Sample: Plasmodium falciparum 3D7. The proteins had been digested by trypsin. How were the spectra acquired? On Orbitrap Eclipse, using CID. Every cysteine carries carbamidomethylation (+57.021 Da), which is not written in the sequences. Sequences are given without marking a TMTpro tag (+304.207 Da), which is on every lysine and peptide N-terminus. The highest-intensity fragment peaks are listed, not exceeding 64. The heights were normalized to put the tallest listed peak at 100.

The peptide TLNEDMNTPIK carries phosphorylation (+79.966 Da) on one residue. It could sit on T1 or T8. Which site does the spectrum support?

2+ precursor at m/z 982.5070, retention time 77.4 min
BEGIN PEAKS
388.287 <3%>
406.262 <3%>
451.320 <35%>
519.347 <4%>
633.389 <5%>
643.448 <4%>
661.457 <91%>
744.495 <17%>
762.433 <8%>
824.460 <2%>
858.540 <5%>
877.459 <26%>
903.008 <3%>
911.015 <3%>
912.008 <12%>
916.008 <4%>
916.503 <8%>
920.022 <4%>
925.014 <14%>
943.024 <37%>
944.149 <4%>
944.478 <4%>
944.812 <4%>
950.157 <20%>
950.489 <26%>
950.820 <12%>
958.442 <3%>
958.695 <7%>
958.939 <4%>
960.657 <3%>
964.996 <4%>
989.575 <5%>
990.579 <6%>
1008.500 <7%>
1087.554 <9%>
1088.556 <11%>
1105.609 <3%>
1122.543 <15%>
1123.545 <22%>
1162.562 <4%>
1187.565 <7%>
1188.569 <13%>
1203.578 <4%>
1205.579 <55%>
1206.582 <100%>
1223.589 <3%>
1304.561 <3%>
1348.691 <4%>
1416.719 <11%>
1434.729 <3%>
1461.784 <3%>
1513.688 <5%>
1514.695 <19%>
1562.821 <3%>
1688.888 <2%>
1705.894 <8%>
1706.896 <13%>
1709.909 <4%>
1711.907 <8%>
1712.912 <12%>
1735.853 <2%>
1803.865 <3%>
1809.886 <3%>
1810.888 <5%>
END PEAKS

The modification is located at T8, i.e. TLNEDMNT[Phospho]PIK. For b5 at 877.459, y6 at 1087.554 and b7 at 1122.543, T8 gives a match and placement on T1 gives none.

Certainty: 99%
Marked peaks: 406.262: b1, 451.320: y1, 519.347: b2, 633.389: b3, 643.448: y3-H2O, 661.457: y3, 744.495: y4-H3PO4, 762.433: b4, 824.460: y4-H2O, 858.540: y5-H3PO4, 877.459: b5, 989.575: y6-H3PO4, 990.579: y6-H3PO4 iso1, 1008.500: b6, 1087.554: y6, 1088.556: y6 iso1, 1122.543: b7, 1205.579: b8-H3PO4, 1513.688: b10